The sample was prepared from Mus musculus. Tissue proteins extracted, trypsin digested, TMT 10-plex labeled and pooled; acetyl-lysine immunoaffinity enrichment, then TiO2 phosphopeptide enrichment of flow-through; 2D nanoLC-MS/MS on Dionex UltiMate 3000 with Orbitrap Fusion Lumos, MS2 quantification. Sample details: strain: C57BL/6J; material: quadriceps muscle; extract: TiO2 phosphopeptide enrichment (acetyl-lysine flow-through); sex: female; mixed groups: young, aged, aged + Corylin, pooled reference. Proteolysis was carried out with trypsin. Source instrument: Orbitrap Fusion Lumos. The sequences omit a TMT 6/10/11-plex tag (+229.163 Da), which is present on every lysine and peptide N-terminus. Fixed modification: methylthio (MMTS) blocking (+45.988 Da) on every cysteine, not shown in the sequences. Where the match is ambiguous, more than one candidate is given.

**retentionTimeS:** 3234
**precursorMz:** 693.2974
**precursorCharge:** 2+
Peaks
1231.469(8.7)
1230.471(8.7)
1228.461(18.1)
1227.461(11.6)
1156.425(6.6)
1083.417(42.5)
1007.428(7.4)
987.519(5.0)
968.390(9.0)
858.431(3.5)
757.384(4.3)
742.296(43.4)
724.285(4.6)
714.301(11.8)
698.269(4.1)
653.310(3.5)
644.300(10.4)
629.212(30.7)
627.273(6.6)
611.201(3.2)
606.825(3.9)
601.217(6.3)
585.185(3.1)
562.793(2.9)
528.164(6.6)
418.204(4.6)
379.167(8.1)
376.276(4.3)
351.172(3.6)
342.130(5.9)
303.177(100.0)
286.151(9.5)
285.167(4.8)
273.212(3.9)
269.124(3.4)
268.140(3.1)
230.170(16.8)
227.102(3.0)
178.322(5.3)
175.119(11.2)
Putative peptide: CCTLPEDQR (0.99)
Molecular formula: C51[13C]4H93N14[15N]O18S4
Calculated monoisotopic mass: 1384.5810 Da
Error: -0.6 ppm
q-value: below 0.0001
Protein: Albumin (Alb, P07724)
Precursor neutral mass: 1384.580 Da
Residues whose order the peaks leave open: P5-E6
Ion assignments: 175.119: y1 | 303.177: y2 | 418.204: y3 | 644.300: y5 | 757.384: y6 | 858.431: y7 | 1007.428: y8 | 379.167: b1 | 528.164: b2 | 629.212: b3 | 742.296: b4 | 968.390: b6 | 1083.417: b7 | 285.167: y2-H2O | 286.151: y2-NH3 | 627.273: y5-NH3 | 611.201: b3-H2O | 724.285: b4-H2O | 351.172: a1 | 601.217: a3 | 714.301: a4 | 227.102: internal-PE | 342.130: internal-PED | 230.170: whole tag